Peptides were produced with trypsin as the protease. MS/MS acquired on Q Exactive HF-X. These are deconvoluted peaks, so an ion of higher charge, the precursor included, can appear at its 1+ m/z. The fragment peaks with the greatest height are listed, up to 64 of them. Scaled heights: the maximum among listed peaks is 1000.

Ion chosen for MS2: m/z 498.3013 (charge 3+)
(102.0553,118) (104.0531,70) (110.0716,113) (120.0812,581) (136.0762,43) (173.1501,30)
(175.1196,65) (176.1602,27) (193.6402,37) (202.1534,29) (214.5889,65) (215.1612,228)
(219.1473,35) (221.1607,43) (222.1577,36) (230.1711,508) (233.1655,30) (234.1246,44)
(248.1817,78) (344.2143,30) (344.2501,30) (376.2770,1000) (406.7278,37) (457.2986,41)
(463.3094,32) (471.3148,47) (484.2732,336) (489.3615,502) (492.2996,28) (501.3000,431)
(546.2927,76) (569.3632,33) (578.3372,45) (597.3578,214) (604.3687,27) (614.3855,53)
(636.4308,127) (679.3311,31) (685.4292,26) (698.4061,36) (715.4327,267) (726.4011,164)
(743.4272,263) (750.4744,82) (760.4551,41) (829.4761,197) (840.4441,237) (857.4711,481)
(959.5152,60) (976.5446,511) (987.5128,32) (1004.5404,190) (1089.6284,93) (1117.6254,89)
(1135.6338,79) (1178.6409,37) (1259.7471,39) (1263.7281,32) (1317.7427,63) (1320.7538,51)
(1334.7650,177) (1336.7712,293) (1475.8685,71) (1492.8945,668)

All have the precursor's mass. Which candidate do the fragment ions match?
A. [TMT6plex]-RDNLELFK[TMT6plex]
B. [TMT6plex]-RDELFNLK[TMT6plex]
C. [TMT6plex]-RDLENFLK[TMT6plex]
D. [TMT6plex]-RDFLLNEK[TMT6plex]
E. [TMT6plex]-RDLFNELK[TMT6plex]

Answer: C, [TMT6plex]-RDLENFLK[TMT6plex]. In terms of matched b and y ions, the counts are 6 for A, 8 for B, 11 for C, 4 for D and 7 for E.

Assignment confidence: confident, 99%
Explained peaks:
mz,ion
102.0553,Imm-E
120.0812,Imm-F
193.6402,b1++
230.1711,cleaved tag
376.2770,y1
484.2732,b2-NH3
489.3615,y2
492.2996,precursor-H2O+++
501.3000,b2
597.3578,b3-NH3
614.3855,b3
636.4308,y3
715.4327,a4
726.4011,b4-NH3
743.4272,b4
750.4744,y4
829.4761,a5
840.4441,b5-NH3
857.4711,b5
976.5446,a6
987.5128,b6-NH3
1004.5404,b6
1089.6284,y7-H2O
1117.6254,b7
1492.8945,precursor